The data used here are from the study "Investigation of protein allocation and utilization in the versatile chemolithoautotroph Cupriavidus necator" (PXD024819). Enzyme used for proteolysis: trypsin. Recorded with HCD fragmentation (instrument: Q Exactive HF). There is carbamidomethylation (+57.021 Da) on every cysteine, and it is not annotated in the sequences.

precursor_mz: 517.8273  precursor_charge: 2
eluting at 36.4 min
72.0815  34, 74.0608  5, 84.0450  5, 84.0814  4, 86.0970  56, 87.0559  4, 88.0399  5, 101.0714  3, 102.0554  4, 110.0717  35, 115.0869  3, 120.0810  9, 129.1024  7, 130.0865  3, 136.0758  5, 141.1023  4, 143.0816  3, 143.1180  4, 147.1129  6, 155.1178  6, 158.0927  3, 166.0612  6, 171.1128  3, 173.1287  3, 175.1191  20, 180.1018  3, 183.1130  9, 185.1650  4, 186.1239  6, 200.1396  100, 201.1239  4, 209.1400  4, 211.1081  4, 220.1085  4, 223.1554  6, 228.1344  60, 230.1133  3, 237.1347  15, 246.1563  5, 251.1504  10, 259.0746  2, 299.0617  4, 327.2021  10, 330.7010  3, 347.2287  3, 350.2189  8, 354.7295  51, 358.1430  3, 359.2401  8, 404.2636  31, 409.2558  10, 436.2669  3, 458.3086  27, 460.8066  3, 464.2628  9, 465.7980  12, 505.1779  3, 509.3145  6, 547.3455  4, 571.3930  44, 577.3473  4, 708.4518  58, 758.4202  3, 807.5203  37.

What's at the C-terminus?
Arginine, written R.

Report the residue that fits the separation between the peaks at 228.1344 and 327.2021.
A residue mass of 99.0684, that of valine (V), matches the observed gap of 99.0677.

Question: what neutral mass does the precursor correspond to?
(m/z − 1.00728) × 2 = 1033.640 Da.

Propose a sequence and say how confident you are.
* NIVHLVLAR: almost certain, 99%

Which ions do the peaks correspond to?
72.0815 (Imm-V), 86.0970 (Imm-L/I), 87.0559 (a1), 110.0717 (Imm-H), 158.0927 (y1-NH3), 175.1191 (y1), 200.1396 (a2), 209.1400 (internal VH-CO), 211.1081 (b2-NH3), 223.1554 (internal HL-CO), 228.1344 (b2), 237.1347 (internal VH), 246.1563 (y2), 251.1504 (internal HL), 327.2021 (b3), 350.2189 (internal IVH), 354.7295 (y6++), 359.2401 (y3), 404.2636 (y7++), 436.2669 (a4), 458.3086 (y4), 460.8066 (y8++), 464.2628 (b4), 509.3145 (precursor-NH3++), 571.3930 (y5), 577.3473 (b5), 708.4518 (y6), 807.5203 (y7)

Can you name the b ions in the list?
b2, b3, b4 and b5.